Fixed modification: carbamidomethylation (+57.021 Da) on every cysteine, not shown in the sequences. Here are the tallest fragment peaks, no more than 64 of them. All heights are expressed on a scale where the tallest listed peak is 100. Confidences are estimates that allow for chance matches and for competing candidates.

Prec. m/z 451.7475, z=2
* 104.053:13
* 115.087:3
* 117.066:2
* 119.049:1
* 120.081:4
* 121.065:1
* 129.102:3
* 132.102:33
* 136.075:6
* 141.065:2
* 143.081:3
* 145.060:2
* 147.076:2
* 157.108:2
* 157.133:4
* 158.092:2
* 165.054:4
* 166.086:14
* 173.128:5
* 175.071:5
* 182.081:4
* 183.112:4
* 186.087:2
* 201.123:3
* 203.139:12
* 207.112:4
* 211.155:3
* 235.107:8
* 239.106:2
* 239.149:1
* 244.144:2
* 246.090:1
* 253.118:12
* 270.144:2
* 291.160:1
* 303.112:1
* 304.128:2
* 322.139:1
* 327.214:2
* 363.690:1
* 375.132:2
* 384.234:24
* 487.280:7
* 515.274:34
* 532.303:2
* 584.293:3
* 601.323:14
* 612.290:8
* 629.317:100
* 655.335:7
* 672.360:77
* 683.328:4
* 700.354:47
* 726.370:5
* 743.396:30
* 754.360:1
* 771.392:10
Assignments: 629.317: b6; 672.360: a7; 700.354: b7; 515.274: b5; 132.102: y1; 743.396: a8; 384.234: b4; 601.323: a6; 104.053: imm(M); 203.139: y2; 771.392: b8; 612.290: b6-NH3; 487.280: a5; 683.328: b7-NH3; 115.087: int. AA-CO; 143.081: int. AA; 327.214: b3; 158.092: int. NA-CO; 186.087: int. NA; 239.149: b2-NH3; 303.112: int. GMN; 246.090: int. MN; 754.360: b8-NH3
Call: RVAGMNAAL [99%]
Explained intensity: 78%
Bonds covered: 6 of 8
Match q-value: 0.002
Protein match: Putative 2C-like protein phosphatase (PA4673.14, C6JW52)
Residues: 29-37
Measured neutral mass: 901.480 Da
Peptide ends: one end was not made by the enzyme

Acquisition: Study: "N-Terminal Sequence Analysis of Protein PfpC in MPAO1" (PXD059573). The sample derives from Pseudomonas aeruginosa PAO1. A Coomassie-stained gel band of the protein PfpC from Pseudomonas aeruginosa MPAO1 was digested in-gel and analysed by LC-MS/MS. The aim was to map its N-terminal sequence and detect its degradation. Experimental condition: strain: MPAO1; extract: in-gel protease digest. Cleavage enzyme: chymotrypsin. For these measurements the instrument was Q Exactive HF.